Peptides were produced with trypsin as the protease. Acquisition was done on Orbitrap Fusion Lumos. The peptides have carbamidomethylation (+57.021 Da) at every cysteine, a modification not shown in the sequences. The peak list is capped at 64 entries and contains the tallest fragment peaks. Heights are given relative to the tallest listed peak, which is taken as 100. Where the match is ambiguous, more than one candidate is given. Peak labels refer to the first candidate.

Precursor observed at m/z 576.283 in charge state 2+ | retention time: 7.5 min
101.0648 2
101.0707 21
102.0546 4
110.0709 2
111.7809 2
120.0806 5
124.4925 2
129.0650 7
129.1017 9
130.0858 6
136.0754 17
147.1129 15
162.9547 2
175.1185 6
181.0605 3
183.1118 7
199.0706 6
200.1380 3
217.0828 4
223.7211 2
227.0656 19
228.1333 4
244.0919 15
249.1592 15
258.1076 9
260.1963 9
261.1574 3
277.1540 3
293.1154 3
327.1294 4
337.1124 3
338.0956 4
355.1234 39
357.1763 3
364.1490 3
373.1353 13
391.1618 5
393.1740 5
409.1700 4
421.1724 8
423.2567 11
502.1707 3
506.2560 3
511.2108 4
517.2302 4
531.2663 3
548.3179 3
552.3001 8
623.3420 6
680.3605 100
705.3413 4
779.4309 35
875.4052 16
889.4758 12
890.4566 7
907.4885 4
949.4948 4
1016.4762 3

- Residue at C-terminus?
  Lysine, K.

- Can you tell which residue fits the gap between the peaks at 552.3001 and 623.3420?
  The step is 71.0419; alanine (A) has residue mass 71.0371 and matches it.

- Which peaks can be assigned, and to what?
  y1 147.1129
y2 260.1963
y3 423.2567
y4 552.3001
y5 623.3420
y6 680.3605
y7 779.4309
y8 907.4885
b3 373.1353
y1-H2O 129.1017
y1-NH3 130.0858
y8-H2O 889.4758
y8-NH3 890.4566
b2-H2O 227.0656
b3-H2O 355.1234
b5-H2O 511.2108
a1 102.0546
a2 217.0828
GA internal 129.0650
QV-CO internal 200.1380
QV internal 228.1333
DQ internal 244.0919
YL-CO internal 249.1592
GAE internal 258.1076
YL internal 277.1540
EY internal 293.1154
VGAE internal 357.1763
AEY internal 364.1490
GAEY internal 421.1724
imm(Q) 101.0707
imm(Y) 136.0754

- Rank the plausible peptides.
  EDQVGAEYLK
Confidence: near certain
Runners-up: none

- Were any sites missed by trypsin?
  No missed cleavages.